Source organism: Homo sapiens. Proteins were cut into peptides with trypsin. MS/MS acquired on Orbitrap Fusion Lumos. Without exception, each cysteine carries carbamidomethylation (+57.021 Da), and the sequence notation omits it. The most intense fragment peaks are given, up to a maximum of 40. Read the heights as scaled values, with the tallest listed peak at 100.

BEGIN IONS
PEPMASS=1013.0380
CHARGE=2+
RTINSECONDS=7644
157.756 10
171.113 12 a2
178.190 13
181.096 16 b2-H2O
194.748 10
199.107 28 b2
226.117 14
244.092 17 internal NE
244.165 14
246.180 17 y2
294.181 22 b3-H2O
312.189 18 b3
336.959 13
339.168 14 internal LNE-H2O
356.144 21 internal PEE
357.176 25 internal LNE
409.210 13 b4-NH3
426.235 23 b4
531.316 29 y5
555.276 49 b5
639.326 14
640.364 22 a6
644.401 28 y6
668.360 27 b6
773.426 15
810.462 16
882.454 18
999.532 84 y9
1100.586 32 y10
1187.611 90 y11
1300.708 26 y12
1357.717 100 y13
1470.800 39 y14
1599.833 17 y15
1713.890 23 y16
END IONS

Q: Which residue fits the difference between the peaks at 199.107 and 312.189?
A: The gap is 113.082, which matches leucine or isoleucine (L/I), residue mass 113.084.

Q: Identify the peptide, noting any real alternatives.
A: PTLNELGISTPEELGLDKV (very high, 99%)

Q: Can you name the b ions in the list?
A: b2, b3, b4, b5 and b6.

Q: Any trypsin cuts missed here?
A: 1, namely after K18.

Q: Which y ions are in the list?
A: y2, y5, y6, y9, y10, y11, y12, y13, y14, y15 and y16.

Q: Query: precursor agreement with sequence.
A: Since the calculated m/z is 1013.0412, the error works out to -3.1 ppm.